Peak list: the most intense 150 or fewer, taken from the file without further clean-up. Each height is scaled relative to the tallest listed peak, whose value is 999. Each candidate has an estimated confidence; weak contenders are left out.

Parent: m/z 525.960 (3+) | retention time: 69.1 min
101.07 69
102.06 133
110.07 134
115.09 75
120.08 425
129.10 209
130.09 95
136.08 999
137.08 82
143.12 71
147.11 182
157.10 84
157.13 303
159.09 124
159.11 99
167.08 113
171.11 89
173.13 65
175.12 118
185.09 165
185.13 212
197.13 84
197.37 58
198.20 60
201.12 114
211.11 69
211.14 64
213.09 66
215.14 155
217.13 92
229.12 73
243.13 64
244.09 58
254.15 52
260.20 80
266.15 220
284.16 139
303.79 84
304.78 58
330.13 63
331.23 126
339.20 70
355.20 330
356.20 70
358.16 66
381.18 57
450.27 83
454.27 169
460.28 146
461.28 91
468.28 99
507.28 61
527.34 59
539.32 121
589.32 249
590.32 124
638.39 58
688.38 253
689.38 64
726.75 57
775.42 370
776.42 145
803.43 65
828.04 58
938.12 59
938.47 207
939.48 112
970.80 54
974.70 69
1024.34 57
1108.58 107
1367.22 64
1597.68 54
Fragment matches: 147.11 y1+ +K | 260.20 y2+ +L | 331.23 y3+ +A | 460.28 y4+ +E | 589.32 y5+ +E | 688.38 y6+ +V | 775.42 y7+ +S | 938.47 y8+ +Y | 1108.58 y10+ +AV | 185.13 b2+ +LA | 468.28 b5+ +PSV | 539.32 b6+ +A | 638.39 b7+ +V | 129.10 y1-H2O+ | 130.09 y1-NH3+ | 450.27 b5-H2O+ | 157.13 a2+ | 143.12 int(VA-CO) | 157.10 int(PS-CO) | 167.08 int(PS-H2O) | 171.11 int(VA) | 185.09 int(PS) | 201.12 int(VE-CO) | 211.11 int(VE-H2O) | 229.12 int(VE) | 266.15 int(PSV-H2O) | 284.16 int(PSV) | 330.13 int(EEA) | 355.20 int(APSV) | 358.16 int(VEE) | 454.27 int(PSVAV) | 102.06 immonium E | 136.08 immonium Y | 137.08 immonium Y 13C | 356.20 int(APSV) 13C | 461.28 y4+ 13C | 590.32 y5+ 13C | 689.38 y6+ 13C | 776.42 y7+ 13C | 939.48 y8+ 13C
Best match: LAPSVAVYSVEEALK
Certainty: 99%
Modified residues: none | Calculated mass: 1574.8556 Da | Matched intensity: 70% | Backbone bonds with an ion: 11 of 14 | From protein: Carbamoyl phosphate synthase arginine-specific large chain (LOC116288266, A0A6P8H606) | Observed mass: 1574.858 Da

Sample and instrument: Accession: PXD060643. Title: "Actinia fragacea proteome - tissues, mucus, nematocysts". Organism(s): Actinia fragacea. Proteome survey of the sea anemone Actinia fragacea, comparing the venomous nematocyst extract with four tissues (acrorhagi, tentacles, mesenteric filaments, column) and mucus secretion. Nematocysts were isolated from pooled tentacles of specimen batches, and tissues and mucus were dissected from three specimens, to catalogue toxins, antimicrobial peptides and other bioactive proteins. Recorded for this sample: material: nematocysts; extract: SDT buffer protein extract, trypsin digest. Proteins were proteolysed with trypsin. Analysis was carried out on Q Exactive HF.